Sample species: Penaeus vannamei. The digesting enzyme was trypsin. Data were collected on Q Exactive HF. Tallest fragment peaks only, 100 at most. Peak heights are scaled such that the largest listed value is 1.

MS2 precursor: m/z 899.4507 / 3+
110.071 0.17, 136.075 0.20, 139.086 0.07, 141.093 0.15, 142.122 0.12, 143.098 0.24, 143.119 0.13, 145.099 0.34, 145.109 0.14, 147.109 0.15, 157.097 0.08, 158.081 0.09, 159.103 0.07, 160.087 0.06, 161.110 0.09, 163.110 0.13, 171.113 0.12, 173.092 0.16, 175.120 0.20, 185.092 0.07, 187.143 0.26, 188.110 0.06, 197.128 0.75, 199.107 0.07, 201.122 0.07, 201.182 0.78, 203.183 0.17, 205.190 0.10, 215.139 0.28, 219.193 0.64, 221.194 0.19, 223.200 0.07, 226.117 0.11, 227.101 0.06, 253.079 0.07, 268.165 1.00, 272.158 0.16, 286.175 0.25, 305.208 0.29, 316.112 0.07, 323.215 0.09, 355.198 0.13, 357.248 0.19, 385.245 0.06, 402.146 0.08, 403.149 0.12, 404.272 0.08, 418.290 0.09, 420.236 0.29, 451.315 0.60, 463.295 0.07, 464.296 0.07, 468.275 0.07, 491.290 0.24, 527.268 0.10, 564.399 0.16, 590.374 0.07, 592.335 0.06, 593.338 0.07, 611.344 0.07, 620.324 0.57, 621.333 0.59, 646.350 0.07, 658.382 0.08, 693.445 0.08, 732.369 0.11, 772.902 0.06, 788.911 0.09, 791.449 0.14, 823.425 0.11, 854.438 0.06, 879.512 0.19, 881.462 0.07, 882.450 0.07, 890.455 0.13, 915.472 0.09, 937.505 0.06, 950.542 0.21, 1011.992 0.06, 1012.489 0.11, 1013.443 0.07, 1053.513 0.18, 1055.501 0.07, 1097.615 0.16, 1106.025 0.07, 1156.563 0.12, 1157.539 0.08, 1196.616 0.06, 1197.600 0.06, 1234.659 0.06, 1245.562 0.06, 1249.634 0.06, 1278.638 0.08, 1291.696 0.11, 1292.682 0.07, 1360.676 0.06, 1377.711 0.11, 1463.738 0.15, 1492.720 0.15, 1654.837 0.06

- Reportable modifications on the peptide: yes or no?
  Yes, an iTRAQ 8-plex tag on K23.

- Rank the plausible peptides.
  * ITAVTTSGEEMIGDGHFAGEEIK[iTRAQ8plex] (secure)

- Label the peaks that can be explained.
  b3-H2O = 268.165, b2-H2O = 197.128, y1 = 451.315, b2 = 215.139, a2 = 187.143, b3 = 286.175, y6 = 950.542, y5 = 879.512, a4 = 357.248, imm. H = 110.071, y7 = 1097.615, y2 = 564.399, int TAV = 272.158, y11 = 1463.738, y19^2 = 1156.563, y9 = 1291.696, y11^2 = 732.369, y16^2 isotope = 1012.489, y12^2 = 788.911, y3 = 693.445, b5-H2O = 468.275, int GEE = 316.112, y17^2 = 1055.501, y9^2 = 646.350, y18^2 = 1106.025, y8 = 1234.659, b4 = 385.245, y13^2 = 854.438, y16^2 = 1011.992

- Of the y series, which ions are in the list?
  y1, y2, y3, y5, y6, y7, y8, y9, y11, y12, y13, y16, y17, y18 and y19.

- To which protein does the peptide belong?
  Spectrin alpha chain (C7M84_018870, A0A3R7LUE4), residues 844 to 866.

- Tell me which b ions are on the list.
  b2, b3 and b4.